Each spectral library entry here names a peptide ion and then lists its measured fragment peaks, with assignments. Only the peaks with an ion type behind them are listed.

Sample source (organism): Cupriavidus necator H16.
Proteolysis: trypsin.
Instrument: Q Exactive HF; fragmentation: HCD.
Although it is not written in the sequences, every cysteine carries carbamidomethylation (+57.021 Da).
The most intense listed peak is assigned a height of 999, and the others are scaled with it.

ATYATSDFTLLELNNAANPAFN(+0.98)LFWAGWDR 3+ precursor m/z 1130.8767
235.107 32 internal YA
243.134 32 internal LE
283.140 47 internal ANP
290.146 109 y2
300.130 60 internal NNA
316.165 52 internal PAF
318.145 217 b3-H2O
336.155 135 b3
342.177 30 internal LNN
371.168 57 internal NNAA
379.198 32 a4
389.182 28 b4-H2O
407.192 134 b4
413.214 40 internal LNNA
431.192 92 internal PAFN(+0.98)
476.224 40 y3
490.229 86 b5-H2O
508.241 67 b5
533.246 299 y4
544.274 42 internal PAFN(+0.98)L
577.262 35 b6-H2O
604.284 283 y5
656.809 31 y10²⁺
691.349 30 internal PAFN(+0.98)LF
692.290 33 b7-H2O
710.300 75 b7
740.854 185 y12²⁺
790.363 360 y6
797.875 30 y13²⁺
839.357 69 b8-H2O
857.369 36 b8
937.431 520 y7
940.403 87 b9-H2O
958.409 53 b9
1050.517 442 y8
1053.488 163 b10-H2O
1071.498 81 b10
1147.536 37 y9-H2O
1165.542 628 y9
1184.583 80 b11
1295.609 80 b12-H2O
1312.610 445 y10
1383.645 141 y11
1462.688 62 y12-H2O
1480.701 999 y12
1594.745 262 y13
1665.780 186 y14
1736.808 56 y15
1850.849 33 y16
Confidence: almost certain, 99%